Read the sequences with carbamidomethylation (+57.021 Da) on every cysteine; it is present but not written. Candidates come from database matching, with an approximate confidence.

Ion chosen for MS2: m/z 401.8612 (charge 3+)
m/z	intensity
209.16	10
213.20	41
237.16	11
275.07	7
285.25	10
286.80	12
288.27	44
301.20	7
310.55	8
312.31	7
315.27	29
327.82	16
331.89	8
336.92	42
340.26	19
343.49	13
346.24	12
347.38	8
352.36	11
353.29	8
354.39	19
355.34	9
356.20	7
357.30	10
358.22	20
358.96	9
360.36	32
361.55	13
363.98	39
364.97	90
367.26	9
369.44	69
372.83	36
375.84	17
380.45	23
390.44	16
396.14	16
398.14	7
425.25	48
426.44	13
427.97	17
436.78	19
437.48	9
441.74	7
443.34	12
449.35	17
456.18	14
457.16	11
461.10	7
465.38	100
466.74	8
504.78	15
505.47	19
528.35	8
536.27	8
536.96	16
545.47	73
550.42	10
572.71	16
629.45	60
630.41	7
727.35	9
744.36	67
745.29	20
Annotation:
ion	m/z
y3^2	213.20
b2	275.07
y2	288.27
y8^3	310.55
y5^2	315.27
y9^3 or y6-18^2	363.98
y6^2	372.83
b7^2	390.44
precursor-18^3	396.14
y3	425.25
y3 13C	426.44
y7^2	436.78
y8^2	465.38
y9^2	545.47
y5	629.45
y5 13C	630.41
y6	744.36
y6 13C	745.29
Possible sequences: {"NCGKDGFHLR": "confident, 99%"}
PTMs: only the fixed ones | Molecular formula: C50H78N18O15S | Theoretical neutral mass: 1202.5615 Da | Precursor mass error: +0.2 ppm | Explained intensity: 47% | Cleavages seen: 7 of 9 | Protein: Large ribosomal subunit protein uL16 (rpl-10L, Q09533) | Position in protein: 79-88 | Stretches of unproven order: G6-F7, L9-R10

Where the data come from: Sampled organism(s): Caenorhabditis elegans. Sample conditions: strain: N2; genotype: wild type; material: whole worms; time: young adult; extract: amyloid enrichment (water-recovered, NaCl-precipitated insoluble fraction). The digesting enzyme was trypsin. MS instrument: Orbitrap Fusion Lumos | fragmentation: HCD. Expect fragment mass errors of up to 0.5 m/z.